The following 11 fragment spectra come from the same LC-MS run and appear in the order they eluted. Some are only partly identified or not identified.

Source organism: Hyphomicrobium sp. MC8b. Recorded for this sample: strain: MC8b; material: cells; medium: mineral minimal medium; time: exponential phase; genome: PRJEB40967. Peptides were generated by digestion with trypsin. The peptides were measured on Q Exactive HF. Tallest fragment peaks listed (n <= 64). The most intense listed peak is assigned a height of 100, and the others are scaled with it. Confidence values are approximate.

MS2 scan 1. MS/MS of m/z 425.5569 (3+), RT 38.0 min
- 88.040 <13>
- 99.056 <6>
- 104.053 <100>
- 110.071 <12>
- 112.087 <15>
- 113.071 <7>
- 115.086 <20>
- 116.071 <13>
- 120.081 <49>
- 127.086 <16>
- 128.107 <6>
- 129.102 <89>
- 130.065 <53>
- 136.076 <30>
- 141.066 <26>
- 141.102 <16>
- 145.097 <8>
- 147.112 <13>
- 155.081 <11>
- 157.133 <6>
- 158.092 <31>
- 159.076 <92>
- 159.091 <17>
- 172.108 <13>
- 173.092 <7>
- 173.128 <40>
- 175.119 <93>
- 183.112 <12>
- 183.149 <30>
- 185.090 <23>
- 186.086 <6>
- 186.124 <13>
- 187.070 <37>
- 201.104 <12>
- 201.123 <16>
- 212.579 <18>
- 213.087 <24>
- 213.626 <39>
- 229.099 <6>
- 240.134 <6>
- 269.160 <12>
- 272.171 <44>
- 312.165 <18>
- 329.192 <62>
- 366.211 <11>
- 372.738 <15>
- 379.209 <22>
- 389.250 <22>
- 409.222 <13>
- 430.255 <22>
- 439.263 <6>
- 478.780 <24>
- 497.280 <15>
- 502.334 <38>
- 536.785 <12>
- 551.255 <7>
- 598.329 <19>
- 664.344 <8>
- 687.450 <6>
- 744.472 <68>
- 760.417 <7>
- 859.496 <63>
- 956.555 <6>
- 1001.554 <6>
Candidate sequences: {"DAMPDGGKLTIR at M+1": 0.99}
Monoisotopic mass: 1272.6496 Da | Explained intensity: 46% | Cleavages seen: 8 of 11 | Protein match: histidine kinase (HYPDE_33643, N0BCZ4)
Marked peaks:
- 88.040 <13> (a1)
- 99.056 <6> (none)
- 104.053 <100> (immonium M)
- 110.071 <12> (none)
- 112.087 <15> (immonium R-NH3)
- 113.071 <7> (none)
- 115.086 <20> (none)
- 116.071 <13> (none)
- 120.081 <49> (none)
- 127.086 <16> (none)
- 128.107 <6> (none)
- 129.102 <89> (none)
- 130.065 <53> (none)
- 136.076 <30> (none)
- 141.066 <26> (none)
- 141.102 <16> (none)
- 145.097 <8> (none)
- 147.112 <13> (none)
- 155.081 <11> (none)
- 157.133 <6> (none)
- 158.092 <31> (y1-NH3)
- 159.076 <92> (a2)
- 159.091 <17> (none)
- 172.108 <13> (none)
- 173.092 <7> (none)
- 173.128 <40> (none)
- 175.119 <93> (y1)
- 183.112 <12> (none)
- 183.149 <30> (none)
- 185.090 <23> (int PD-CO)
- 186.086 <6> (none)
- 186.124 <13> (y3-H2O++)
- 187.070 <37> (b2)
- 201.104 <12> (int MP-CO)
- 201.123 <16> (none)
- 212.579 <18> (none)
- 213.087 <24> (int PD)
- 213.626 <39> (none)
- 229.099 <6> (int MP)
- 240.134 <6> (none)
- 269.160 <12> (none)
- 272.171 <44> (none)
- 312.165 <18> (none)
- 329.192 <62> (none)
- 366.211 <11> (none)
- 372.738 <15> (y7++)
- 379.209 <22> (none)
- 389.250 <22> (y3)
- 409.222 <13> (none)
- 430.255 <22> (y8++)
- 439.263 <6> (none)
- 478.780 <24> (y9++)
- 497.280 <15> (none)
- 502.334 <38> (y4)
- 536.785 <12> (none)
- 551.255 <7> (none)
- 598.329 <19> (none)
- 664.344 <8> (none)
- 687.450 <6> (y6)
- 744.472 <68> (y7)
- 760.417 <7> (none)
- 859.496 <63> (y8)
- 956.555 <6> (y9)
- 1001.554 <6> (none)

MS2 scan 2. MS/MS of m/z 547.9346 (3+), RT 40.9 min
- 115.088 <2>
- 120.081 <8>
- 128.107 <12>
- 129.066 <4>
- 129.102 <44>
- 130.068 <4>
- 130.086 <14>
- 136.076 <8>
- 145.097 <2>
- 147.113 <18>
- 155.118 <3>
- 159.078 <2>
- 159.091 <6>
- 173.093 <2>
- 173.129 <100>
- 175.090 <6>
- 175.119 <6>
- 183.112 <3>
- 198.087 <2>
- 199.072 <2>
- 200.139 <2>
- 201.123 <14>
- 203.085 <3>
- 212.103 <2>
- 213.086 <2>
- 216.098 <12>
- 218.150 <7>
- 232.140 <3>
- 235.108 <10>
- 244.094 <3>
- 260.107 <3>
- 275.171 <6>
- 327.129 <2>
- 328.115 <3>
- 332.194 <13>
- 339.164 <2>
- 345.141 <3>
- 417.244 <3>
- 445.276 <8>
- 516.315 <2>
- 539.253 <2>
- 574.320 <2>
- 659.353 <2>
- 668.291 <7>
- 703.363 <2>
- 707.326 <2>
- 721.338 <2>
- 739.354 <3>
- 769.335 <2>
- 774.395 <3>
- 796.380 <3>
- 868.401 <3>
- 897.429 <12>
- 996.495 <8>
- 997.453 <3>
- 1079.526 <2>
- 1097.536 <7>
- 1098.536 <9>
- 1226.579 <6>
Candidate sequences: unassigned

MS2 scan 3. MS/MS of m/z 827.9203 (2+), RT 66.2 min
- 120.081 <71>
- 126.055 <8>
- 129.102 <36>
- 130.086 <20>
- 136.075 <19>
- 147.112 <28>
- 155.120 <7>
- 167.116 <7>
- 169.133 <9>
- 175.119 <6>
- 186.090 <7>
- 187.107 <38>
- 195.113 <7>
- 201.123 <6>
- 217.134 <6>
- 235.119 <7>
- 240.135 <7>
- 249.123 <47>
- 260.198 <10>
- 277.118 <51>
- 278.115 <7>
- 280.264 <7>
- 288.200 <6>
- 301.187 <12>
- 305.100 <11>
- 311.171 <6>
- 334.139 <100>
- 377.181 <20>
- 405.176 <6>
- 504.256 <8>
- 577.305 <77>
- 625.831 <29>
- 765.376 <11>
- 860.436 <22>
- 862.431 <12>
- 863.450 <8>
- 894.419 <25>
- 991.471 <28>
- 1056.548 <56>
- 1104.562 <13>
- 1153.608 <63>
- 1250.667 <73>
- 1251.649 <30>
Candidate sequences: none found

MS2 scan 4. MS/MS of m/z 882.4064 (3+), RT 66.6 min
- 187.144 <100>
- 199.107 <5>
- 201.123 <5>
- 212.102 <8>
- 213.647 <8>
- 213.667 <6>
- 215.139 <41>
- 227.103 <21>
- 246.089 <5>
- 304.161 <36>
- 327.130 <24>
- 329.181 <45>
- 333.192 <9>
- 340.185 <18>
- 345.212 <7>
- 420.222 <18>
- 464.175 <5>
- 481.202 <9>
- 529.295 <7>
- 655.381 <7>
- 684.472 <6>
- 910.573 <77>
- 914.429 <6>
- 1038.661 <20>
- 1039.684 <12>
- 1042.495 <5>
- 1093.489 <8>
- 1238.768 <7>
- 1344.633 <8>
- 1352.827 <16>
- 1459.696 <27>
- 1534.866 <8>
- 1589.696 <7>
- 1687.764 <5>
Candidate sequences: unknown

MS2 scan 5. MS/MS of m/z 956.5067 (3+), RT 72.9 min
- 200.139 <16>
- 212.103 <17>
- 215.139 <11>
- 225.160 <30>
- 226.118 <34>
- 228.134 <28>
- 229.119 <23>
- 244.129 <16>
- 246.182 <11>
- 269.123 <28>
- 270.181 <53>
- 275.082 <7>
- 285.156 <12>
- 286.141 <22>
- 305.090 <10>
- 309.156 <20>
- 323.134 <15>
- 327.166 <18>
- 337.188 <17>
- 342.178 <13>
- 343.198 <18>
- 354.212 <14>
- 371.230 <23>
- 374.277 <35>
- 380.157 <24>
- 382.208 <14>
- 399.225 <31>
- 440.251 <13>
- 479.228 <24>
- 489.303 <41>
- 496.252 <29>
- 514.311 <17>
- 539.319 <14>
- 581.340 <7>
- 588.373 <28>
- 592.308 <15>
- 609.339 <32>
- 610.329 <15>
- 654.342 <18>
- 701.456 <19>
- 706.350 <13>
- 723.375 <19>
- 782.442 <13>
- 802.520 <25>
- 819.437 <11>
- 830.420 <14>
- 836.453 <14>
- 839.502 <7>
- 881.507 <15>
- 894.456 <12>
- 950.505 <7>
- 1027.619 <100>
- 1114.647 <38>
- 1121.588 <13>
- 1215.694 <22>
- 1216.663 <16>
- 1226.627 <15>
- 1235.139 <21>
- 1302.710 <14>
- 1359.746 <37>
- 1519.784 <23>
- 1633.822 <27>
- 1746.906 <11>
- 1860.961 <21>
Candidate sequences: {"IGVEPNGLNINLSC(cam)GSTAP(ox)ELLVEKVK": 0.35}
Marked peaks:
- 200.139 <16> (none)
- 212.103 <17> (none)
- 215.139 <11> (none)
- 225.160 <30> (none)
- 226.118 <34> (none)
- 228.134 <28> (none)
- 229.119 <23> (none)
- 244.129 <16> (none)
- 246.182 <11> (y2)
- 269.123 <28> (int PNG)
- 270.181 <53> (b3)
- 275.082 <7> (none)
- 285.156 <12> (int NGL)
- 286.141 <22> (none)
- 305.090 <10> (int SC(cam)G)
- 309.156 <20> (none)
- 323.134 <15> (none)
- 327.166 <18> (none)
- 337.188 <17> (none)
- 342.178 <13> (int NIN)
- 343.198 <18> (none)
- 354.212 <14> (none)
- 371.230 <23> (none)
- 374.277 <35> (y3)
- 380.157 <24> (none)
- 382.208 <14> (int PNGL)
- 399.225 <31> (b4)
- 440.251 <13> (none)
- 479.228 <24> (none)
- 489.303 <41> (none)
- 496.252 <29> (int PNGLN)
- 514.311 <17> (none)
- 539.319 <14> (none)
- 581.340 <7> (none)
- 588.373 <28> (none)
- 592.308 <15> (b6-H2O)
- 609.339 <32> (none)
- 610.329 <15> (b6)
- 654.342 <18> (none)
- 701.456 <19> (none)
- 706.350 <13> (none)
- 723.375 <19> (none)
- 782.442 <13> (none)
- 802.520 <25> (none)
- 819.437 <11> (none)
- 830.420 <14> (none)
- 836.453 <14> (none)
- 839.502 <7> (none)
- 881.507 <15> (none)
- 894.456 <12> (b9)
- 950.505 <7> (precursor-H2O+++)
- 1027.619 <100> (none)
- 1114.647 <38> (none)
- 1121.588 <13> (b11)
- 1215.694 <22> (none)
- 1216.663 <16> (b12-H2O)
- 1226.627 <15> (y23-NH3++)
- 1235.139 <21> (y23++)
- 1302.710 <14> (none)
- 1359.746 <37> (none)
- 1519.784 <23> (none)
- 1633.822 <27> (y15)
- 1746.906 <11> (y16)
- 1860.961 <21> (y17)

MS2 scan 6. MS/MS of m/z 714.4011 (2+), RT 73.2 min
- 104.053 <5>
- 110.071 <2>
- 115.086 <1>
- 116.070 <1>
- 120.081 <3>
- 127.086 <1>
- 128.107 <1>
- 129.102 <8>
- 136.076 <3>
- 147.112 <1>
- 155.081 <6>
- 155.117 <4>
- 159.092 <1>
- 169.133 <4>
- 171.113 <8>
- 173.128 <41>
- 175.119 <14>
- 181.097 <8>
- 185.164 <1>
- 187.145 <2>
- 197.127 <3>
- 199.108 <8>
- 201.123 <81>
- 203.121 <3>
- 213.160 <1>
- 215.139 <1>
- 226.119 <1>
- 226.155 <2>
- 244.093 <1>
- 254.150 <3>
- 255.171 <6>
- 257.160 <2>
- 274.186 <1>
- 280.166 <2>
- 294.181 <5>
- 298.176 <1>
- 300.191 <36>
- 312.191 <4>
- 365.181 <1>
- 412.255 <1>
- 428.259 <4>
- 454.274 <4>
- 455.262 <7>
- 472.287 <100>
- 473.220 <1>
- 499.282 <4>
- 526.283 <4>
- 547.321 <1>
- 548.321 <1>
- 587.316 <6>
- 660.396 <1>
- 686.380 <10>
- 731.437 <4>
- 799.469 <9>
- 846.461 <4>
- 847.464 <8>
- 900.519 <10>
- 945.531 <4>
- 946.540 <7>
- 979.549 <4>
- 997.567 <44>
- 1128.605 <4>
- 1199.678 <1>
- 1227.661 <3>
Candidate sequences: {"VEGPVVDALVSSVR at M+1": 0.85}
Monoisotopic mass: 1425.7827 Da | Explained intensity: 33% | Cleavages seen: 8 of 13 | Protein match: Oligoendopeptidase F (SAMN04488557_0610, A0A1I7MWQ5)
Marked peaks:
- 104.053 <5> (none)
- 110.071 <2> (none)
- 115.086 <1> (none)
- 116.070 <1> (none)
- 120.081 <3> (none)
- 127.086 <1> (none)
- 128.107 <1> (none)
- 129.102 <8> (none)
- 136.076 <3> (none)
- 147.112 <1> (none)
- 155.081 <6> (none)
- 155.117 <4> (none)
- 159.092 <1> (none)
- 169.133 <4> (none)
- 171.113 <8> (none)
- 173.128 <41> (none)
- 175.119 <14> (y1)
- 181.097 <8> (none)
- 185.164 <1> (none)
- 187.145 <2> (none)
- 197.127 <3> (none)
- 199.108 <8> (none)
- 201.123 <81> (a2)
- 203.121 <3> (none)
- 213.160 <1> (none)
- 215.139 <1> (none)
- 226.119 <1> (none)
- 226.155 <2> (none)
- 244.093 <1> (none)
- 254.150 <3> (int GPV)
- 255.171 <6> (none)
- 257.160 <2> (y2-NH3)
- 274.186 <1> (y2)
- 280.166 <2> (none)
- 294.181 <5> (none)
- 298.176 <1> (none)
- 300.191 <36> (int LVS)
- 312.191 <4> (none)
- 365.181 <1> (b4-H2O)
- 412.255 <1> (none)
- 428.259 <4> (none)
- 454.274 <4> (none)
- 455.262 <7> (none)
- 472.287 <100> (none)
- 473.220 <1> (none)
- 499.282 <4> (none)
- 526.283 <4> (none)
- 547.321 <1> (y5)
- 548.321 <1> (y5 isotope)
- 587.316 <6> (none)
- 660.396 <1> (y6)
- 686.380 <10> (none)
- 731.437 <4> (y7)
- 799.469 <9> (none)
- 846.461 <4> (y8)
- 847.464 <8> (y8 isotope)
- 900.519 <10> (none)
- 945.531 <4> (y9)
- 946.540 <7> (y9 isotope)
- 979.549 <4> (b10)
- 997.567 <44> (none)
- 1128.605 <4> (none)
- 1199.678 <1> (none)
- 1227.661 <3> (none)

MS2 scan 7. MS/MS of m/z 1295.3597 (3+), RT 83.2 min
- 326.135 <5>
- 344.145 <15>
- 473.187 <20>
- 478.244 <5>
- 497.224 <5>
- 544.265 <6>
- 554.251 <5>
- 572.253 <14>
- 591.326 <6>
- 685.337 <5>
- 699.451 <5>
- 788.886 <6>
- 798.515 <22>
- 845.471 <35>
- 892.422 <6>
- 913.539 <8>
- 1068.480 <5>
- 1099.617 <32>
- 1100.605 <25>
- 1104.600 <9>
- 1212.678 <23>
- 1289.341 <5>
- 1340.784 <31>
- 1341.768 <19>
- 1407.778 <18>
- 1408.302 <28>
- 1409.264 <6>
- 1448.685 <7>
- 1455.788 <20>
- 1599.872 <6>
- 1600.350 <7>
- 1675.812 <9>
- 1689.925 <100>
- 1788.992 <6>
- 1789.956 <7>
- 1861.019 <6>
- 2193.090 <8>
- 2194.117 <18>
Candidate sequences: {"EVDEVLMDHPAVLQVVTFAVPHDKLGEDVAAAVVLR at M+2": 0.90}
Monoisotopic mass: 3881.0397 Da | Explained intensity: 72% | Cleavages seen: 17 of 35 | Protein match: Acyl-CoA synthetase (AMP-forming)/AMP-acid ligase II (SAMN04488557_3637, A0A1I7NUF7)
Marked peaks:
- 326.135 <5> (b3-H2O)
- 344.145 <15> (b3)
- 473.187 <20> (b4)
- 478.244 <5> (none)
- 497.224 <5> (none)
- 544.265 <6> (none)
- 554.251 <5> (b5-H2O)
- 572.253 <14> (b5)
- 591.326 <6> (int PHDKL)
- 685.337 <5> (b6)
- 699.451 <5> (y7)
- 788.886 <6> (b14++)
- 798.515 <22> (y8)
- 845.471 <35> (y16++)
- 892.422 <6> (none)
- 913.539 <8> (y9)
- 1068.480 <5> (b9)
- 1099.617 <32> (y11)
- 1100.605 <25> (none)
- 1104.600 <9> (none)
- 1212.678 <23> (y12)
- 1289.341 <5> (none)
- 1340.784 <31> (y13)
- 1341.768 <19> (none)
- 1407.778 <18> (y27++)
- 1408.302 <28> (none)
- 1409.264 <6> (none)
- 1448.685 <7> (b13)
- 1455.788 <20> (y14)
- 1599.872 <6> (none)
- 1600.350 <7> (none)
- 1675.812 <9> (b15)
- 1689.925 <100> (y16)
- 1788.992 <6> (y17)
- 1789.956 <7> (none)
- 1861.019 <6> (none)
- 2193.090 <8> (b20)
- 2194.117 <18> (none)

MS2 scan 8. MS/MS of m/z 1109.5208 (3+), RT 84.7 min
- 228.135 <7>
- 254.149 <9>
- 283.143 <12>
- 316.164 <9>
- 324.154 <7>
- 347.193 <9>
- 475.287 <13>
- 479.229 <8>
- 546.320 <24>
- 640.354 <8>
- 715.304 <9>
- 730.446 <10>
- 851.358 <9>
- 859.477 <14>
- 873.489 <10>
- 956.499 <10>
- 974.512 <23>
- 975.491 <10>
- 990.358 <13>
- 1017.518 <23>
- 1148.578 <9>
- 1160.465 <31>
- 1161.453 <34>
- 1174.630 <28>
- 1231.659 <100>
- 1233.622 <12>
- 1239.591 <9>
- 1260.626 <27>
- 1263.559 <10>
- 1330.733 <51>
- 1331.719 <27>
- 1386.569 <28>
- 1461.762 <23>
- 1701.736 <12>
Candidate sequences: {"GLC(cam)N(deam)GEYDHLPEPAFYMVGSIDEAIAKAEK at M+1": 0.90}
Monoisotopic mass: 3324.5319 Da | Explained intensity: 64% | Cleavages seen: 13 of 29 | Protein match: ATP synthase subunit beta (atpD, A0A1I7NTC5)
Marked peaks:
- 228.135 <7> (none)
- 254.149 <9> (none)
- 283.143 <12> (none)
- 316.164 <9> (int PAF)
- 324.154 <7> (int PEP)
- 347.193 <9> (y3)
- 475.287 <13> (y4)
- 479.229 <8> (int PAFY)
- 546.320 <24> (y5)
- 640.354 <8> (none)
- 715.304 <9> (none)
- 730.446 <10> (y7)
- 851.358 <9> (b15++)
- 859.477 <14> (y8)
- 873.489 <10> (none)
- 956.499 <10> (y9-H2O)
- 974.512 <23> (y9)
- 975.491 <10> (none)
- 990.358 <13> (none)
- 1017.518 <23> (none)
- 1148.578 <9> (none)
- 1160.465 <31> (b10)
- 1161.453 <34> (none)
- 1174.630 <28> (y11)
- 1231.659 <100> (y12)
- 1233.622 <12> (none)
- 1239.591 <9> (none)
- 1260.626 <27> (none)
- 1263.559 <10> (none)
- 1330.733 <51> (y13)
- 1331.719 <27> (none)
- 1386.569 <28> (b12)
- 1461.762 <23> (y14)
- 1701.736 <12> (b15)

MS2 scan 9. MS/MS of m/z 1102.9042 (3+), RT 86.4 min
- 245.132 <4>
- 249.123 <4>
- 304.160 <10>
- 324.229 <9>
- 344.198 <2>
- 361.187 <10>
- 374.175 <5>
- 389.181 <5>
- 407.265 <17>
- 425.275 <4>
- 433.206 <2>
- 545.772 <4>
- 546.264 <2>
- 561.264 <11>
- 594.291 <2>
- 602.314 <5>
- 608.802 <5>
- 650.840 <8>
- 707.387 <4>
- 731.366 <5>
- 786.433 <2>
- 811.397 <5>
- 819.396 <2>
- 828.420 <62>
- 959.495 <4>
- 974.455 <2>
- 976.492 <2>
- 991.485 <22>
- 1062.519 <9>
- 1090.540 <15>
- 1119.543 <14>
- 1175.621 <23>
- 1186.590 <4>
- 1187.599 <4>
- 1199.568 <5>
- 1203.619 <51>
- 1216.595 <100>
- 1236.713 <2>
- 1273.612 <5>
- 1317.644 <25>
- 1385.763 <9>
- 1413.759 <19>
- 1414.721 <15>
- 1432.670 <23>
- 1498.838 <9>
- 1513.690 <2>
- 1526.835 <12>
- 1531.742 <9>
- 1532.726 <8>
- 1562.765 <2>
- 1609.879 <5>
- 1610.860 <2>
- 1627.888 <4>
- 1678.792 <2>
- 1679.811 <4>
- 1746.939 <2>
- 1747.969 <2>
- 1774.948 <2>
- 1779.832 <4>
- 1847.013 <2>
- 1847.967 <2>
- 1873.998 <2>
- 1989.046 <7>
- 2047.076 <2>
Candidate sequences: no confident match

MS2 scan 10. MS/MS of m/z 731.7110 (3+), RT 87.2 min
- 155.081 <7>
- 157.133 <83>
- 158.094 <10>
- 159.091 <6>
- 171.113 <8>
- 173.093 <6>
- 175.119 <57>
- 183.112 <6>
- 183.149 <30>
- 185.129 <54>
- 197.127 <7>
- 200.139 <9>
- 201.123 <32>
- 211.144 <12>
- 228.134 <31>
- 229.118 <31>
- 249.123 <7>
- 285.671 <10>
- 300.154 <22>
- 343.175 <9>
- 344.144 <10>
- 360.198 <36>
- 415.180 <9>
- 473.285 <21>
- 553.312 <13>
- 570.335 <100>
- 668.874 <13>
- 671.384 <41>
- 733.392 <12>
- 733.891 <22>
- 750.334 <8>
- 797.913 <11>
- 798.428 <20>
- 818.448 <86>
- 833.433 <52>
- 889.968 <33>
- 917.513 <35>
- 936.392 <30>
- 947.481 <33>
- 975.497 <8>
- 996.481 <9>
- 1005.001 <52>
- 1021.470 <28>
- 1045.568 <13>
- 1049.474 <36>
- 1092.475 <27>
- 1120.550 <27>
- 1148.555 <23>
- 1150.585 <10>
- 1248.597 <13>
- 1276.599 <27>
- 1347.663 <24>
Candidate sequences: {"ALDDLAEEGIVQVFTPIAGGR, carrying a sodium ion in place of a proton (+21.982 Da) at an undetermined site": 0.90}
Protein match: Peptide chain release factor 3 (prfC, A0A1I7NT30)
Marked peaks:
- 155.081 <7> (none)
- 157.133 <83> (a2)
- 158.094 <10> (y1-NH3)
- 159.091 <6> (none)
- 171.113 <8> (int GI)
- 173.093 <6> (none)
- 175.119 <57> (y1)
- 183.112 <6> (none)
- 183.149 <30> (int PI-CO)
- 185.129 <54> (b2)
- 197.127 <7> (none)
- 200.139 <9> (int VQ-CO)
- 201.123 <32> (int LD-CO)
- 211.144 <12> (int PI)
- 228.134 <31> (int VQ)
- 229.118 <31> (int LD)
- 249.123 <7> (int FT)
- 285.671 <10> (y6++)
- 300.154 <22> (b3)
- 343.175 <9> (y4-NH3)
- 344.144 <10> (int LDD)
- 360.198 <36> (y4)
- 415.180 <9> (b4)
- 473.285 <21> (y5)
- 553.312 <13> (y6-NH3)
- 570.335 <100> (y6)
- 668.874 <13> (none)
- 671.384 <41> (y7)
- 733.392 <12> (y14++)
- 733.891 <22> (y14++ isotope)
- 750.334 <8> (none)
- 797.913 <11> (y15++)
- 798.428 <20> (none)
- 818.448 <86> (y8)
- 833.433 <52> (y16++)
- 889.968 <33> (y17++)
- 917.513 <35> (y9)
- 936.392 <30> (b9)
- 947.481 <33> (y18++)
- 975.497 <8> (none)
- 996.481 <9> (y19-NH3++)
- 1005.001 <52> (y19++)
- 1021.470 <28> (none)
- 1045.568 <13> (y10)
- 1049.474 <36> (b10)
- 1092.475 <27> (none)
- 1120.550 <27> (a11)
- 1148.555 <23> (b11)
- 1150.585 <10> (none)
- 1248.597 <13> (a12)
- 1276.599 <27> (b12)
- 1347.663 <24> (none)

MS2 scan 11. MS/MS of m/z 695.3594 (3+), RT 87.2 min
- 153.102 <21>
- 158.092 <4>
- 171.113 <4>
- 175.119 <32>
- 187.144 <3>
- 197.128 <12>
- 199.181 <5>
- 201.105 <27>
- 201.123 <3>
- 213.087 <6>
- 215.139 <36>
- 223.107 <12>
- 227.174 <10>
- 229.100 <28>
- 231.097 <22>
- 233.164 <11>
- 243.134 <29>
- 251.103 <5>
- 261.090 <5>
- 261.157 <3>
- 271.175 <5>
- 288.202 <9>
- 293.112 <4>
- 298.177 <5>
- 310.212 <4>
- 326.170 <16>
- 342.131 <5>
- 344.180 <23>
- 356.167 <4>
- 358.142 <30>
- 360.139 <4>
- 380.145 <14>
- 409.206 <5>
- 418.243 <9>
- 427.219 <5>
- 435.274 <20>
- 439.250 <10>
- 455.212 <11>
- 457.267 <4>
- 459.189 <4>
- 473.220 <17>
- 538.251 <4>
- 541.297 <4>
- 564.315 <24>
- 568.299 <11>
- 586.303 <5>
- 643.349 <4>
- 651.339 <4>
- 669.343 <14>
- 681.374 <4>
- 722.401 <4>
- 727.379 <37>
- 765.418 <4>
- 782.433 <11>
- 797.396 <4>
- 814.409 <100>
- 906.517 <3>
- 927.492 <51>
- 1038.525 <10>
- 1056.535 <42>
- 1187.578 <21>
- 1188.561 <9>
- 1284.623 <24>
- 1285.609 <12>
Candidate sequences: no peptide assigned